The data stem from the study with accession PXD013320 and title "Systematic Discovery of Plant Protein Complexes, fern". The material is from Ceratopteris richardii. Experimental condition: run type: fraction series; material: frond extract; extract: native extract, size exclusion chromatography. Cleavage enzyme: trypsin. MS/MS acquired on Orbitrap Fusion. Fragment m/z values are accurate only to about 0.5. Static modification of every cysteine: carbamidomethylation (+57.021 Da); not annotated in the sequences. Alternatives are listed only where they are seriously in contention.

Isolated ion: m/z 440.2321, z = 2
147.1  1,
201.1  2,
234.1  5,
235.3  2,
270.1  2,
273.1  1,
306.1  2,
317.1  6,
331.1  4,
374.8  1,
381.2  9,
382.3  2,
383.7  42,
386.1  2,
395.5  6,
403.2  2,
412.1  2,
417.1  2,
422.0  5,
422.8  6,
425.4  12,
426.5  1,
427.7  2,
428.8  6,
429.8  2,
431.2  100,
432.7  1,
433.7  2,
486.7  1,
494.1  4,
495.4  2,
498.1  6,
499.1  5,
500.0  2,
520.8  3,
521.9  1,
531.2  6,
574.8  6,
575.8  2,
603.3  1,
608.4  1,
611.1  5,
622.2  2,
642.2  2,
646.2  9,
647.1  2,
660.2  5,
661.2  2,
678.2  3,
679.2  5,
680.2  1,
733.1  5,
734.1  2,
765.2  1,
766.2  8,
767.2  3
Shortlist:
1. (ac)-ASGQLFSK - 50%
2. (ac)-ASGQIFSK - 50%
Matched peaks under the best match: 234.1 = y2; 381.2 = y3; 382.3 = y3 isotope; 383.7 = y7++; 386.1 = b4; 431.2 = precursor-H2O++; 494.1 = y4; 646.2 = b6; 647.1 = b6 isotope; 679.2 = y6; 680.2 = y6 isotope; 733.1 = b7; 734.1 = b7 isotope; 766.2 = y7; 767.2 = y7 isotope